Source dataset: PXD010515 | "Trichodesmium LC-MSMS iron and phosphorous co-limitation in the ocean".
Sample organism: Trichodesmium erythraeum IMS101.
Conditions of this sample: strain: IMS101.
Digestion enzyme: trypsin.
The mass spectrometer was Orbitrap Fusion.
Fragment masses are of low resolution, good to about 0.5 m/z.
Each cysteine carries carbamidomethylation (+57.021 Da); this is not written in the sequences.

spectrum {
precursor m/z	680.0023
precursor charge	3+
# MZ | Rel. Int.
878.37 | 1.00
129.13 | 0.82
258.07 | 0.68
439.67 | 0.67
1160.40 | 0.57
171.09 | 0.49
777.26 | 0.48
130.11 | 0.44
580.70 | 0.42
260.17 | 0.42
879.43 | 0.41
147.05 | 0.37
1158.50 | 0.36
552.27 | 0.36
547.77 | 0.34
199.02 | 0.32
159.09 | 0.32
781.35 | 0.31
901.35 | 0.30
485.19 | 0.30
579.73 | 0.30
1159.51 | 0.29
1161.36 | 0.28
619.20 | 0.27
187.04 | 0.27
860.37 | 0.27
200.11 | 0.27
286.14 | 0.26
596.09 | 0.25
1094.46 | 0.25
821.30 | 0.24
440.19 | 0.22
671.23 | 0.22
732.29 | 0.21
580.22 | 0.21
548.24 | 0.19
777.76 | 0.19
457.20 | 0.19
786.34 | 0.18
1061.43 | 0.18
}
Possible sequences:
1) KAWVWDDSGDPTKYEIK (firm, 99%)
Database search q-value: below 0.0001; Protein match: Elongation factor G 2 (fusA2, Q10W80); Observed mass: 2036.985 Da
Peak annotations:
y1 147.05
y2 260.17
y4 552.27
y6 781.35
y7 878.37
y7^2 439.67
y13^2 777.26
b4 485.19
b6 786.34
b7 901.35
b10 1160.40
b10^2 580.70
y7-H2O 860.37
a4 457.20
W immonium 159.09
y7 isotope 879.43
b10 isotope 1161.36